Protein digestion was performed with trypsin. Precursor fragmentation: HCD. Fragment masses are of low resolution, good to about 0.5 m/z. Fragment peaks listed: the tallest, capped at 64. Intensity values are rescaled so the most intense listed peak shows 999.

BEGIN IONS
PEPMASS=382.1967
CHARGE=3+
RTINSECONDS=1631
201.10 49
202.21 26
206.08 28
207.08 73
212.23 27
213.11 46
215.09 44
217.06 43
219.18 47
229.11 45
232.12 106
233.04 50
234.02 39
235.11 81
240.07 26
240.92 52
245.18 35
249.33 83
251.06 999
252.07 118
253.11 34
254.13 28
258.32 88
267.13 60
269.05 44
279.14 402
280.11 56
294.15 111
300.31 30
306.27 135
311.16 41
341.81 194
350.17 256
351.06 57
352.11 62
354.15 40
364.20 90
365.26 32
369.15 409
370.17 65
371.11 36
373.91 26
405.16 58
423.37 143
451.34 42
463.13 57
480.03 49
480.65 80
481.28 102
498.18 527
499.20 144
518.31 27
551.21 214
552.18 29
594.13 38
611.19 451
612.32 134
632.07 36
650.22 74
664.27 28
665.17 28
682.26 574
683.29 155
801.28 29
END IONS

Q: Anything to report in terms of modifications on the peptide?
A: Negative.

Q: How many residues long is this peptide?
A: 10 residues in total.

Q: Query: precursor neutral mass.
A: 1143.568 Da, the result of (m/z minus 1.00728) times 3.

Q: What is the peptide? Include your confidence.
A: AIDYAIEHGR - firm

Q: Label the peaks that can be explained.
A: 215.09 = y2-17; 232.12 = y2; 306.27 = y5^2+; 341.81 = y6^2+; 369.15 = y3; 370.17 = y3 isotope; 423.37 = y7^2+; 463.13 = b4; 480.65 = y8^2+; 498.18 = y4; 499.20 = y4 isotope; 611.19 = y5; 612.32 = y5 isotope; 682.26 = y6; 683.29 = y6 isotope

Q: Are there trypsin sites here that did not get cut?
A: No site was missed.

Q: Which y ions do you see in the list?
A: y2, y3, y4, y5, y6, y7 and y8.

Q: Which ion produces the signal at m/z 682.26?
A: m/z: 682.26 | Ion: y6 | Description: the last 6 residues (AIEHGR), charge 1+

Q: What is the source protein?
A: Isocitrate dehydrogenase [NADP] (icd, P39126), residues 204 to 213.